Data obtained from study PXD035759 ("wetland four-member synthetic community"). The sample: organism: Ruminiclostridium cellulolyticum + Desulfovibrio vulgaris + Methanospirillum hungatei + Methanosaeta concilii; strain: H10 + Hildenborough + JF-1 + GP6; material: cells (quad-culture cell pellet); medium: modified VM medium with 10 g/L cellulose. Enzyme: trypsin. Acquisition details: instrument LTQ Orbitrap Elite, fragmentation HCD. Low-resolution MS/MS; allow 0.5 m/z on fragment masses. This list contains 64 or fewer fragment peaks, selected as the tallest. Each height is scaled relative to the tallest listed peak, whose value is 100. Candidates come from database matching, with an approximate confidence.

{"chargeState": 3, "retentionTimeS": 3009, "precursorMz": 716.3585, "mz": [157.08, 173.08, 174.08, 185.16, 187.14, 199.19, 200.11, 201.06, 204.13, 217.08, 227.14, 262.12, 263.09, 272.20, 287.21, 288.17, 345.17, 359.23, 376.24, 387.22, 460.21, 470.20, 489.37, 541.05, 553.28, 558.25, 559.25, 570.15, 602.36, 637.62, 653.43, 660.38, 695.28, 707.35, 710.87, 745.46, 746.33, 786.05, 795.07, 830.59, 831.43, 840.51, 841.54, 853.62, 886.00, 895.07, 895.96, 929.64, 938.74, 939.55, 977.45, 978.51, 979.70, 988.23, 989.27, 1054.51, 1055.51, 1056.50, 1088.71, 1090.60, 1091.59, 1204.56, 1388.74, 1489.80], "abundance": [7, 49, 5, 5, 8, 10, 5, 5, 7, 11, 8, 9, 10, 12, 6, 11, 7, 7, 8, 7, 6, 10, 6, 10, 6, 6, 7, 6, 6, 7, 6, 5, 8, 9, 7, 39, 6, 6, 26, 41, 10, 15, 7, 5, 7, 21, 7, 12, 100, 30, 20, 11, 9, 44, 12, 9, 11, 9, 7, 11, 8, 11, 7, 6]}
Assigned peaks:
y2 204.13
y4 376.24
y8 840.51
y9 977.45
y9^2 489.37
y10 1090.60
y13 1388.74
y13^2 695.28
y14 1489.80
y14^2 745.46
y15^2 795.07
y16^2 830.59
y17^2 895.07
y18^2 938.74
y19^2 988.23
b2 173.08
b3 272.20
b6 559.25
y2-17 187.14
y15-18^2 786.05
y17-18^2 886.00
y18-18^2 929.64
b5-18 470.20
y8 isotope 841.54
y9 isotope 978.51
y10 isotope 1091.59
Sequence: TAVSEAVTNAIIHGYEDTAGK, 99%
Chemical formula: C92H147N25O34
Calculated monoisotopic mass: 2146.0542 Da
Precursor error: -0.3 ppm
Explained intensity: 62%
Source protein: Anti-sigma F factor (spoIIAB, B8I4W8)
Protein's organism: Ruminiclostridium cellulolyticum
Neutral mass: 2146.054 Da